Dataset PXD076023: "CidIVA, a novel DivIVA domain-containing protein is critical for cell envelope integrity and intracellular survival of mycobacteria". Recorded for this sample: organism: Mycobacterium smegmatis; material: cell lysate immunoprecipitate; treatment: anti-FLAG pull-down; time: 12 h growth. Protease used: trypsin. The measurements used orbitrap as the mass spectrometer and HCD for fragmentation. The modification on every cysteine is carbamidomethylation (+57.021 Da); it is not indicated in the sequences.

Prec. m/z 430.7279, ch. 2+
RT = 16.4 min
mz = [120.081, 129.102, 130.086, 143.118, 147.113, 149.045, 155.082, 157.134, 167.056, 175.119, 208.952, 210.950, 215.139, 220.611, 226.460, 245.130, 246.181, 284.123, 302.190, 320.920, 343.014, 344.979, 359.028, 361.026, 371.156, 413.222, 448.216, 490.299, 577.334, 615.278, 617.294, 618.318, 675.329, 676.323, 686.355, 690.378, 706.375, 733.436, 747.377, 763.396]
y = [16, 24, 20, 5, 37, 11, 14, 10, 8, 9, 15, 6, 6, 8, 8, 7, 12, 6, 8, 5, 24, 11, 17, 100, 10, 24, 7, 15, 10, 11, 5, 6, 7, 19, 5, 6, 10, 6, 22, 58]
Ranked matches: {"PGESPFVK": "near certain, 99%"}
Modified residues: none
Formula: C40H61N9O12
Theoretical neutral mass: 859.4440 Da
Error: -3.2 ppm
Matched intensity: 40%
Cleavages seen: 6 of 7
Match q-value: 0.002
Order taken from the database: P5-F6
Peak assignments: 120.081 [immonium F], 129.102 [y1-H2O], 130.086 [y1-NH3], 147.113 [y1], 155.082 [b2], 246.181 [y2], 284.123 [b3], 371.156 [b4], 490.299 [y4], 577.334 [y5], 615.278 [b6], 706.375 [y6], 763.396 [y7]